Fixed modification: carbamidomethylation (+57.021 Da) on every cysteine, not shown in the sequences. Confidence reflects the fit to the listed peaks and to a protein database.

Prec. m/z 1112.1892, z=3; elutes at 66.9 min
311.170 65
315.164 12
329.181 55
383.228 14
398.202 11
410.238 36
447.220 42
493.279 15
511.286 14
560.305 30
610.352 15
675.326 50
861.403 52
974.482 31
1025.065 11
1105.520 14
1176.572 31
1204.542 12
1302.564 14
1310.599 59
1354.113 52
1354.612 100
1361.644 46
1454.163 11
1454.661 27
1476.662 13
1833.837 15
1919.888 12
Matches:
1. LNTVTVSPDGSLCASGGK[GG]DGQAMLWDLNEGK (confident)
Mass error: -4.4 ppm | Share of listed intensity explained: 91% | Cleavages seen: 15 of 30 | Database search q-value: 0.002 | Protein: Small ribosomal subunit protein RACK1 (Rack1, P68040) | Protein positions: 195-225 | Cleavage: one end was not made by the enzyme
Fragment ions:
311.170	b3-H2O
315.164	y3-H2O
329.181	b3
410.238	b4-H2O
447.220	y4
511.286	b5-H2O
560.305	y5
610.352	b6-H2O
675.326	y6
861.403	y7
974.482	y8
1105.520	y9
1176.572	y10
1204.542	y22++
1310.599	y24++
1354.113	y25++
1354.612	y25++ iso1
1361.644	y12
1454.163	y27++
1454.661	y27++ iso1
1476.662	y13
1919.888	y17

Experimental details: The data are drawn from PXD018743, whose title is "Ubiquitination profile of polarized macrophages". Organism(s): Mus musculus. Sample details: material: macrophages; treatment: vehicle (PBS); extract: K-ε-GG ubiquitin remnant peptide enrichment. The protein sample was treated with trypsin for digestion. Instrument and fragmentation method: Q Exactive, HCD.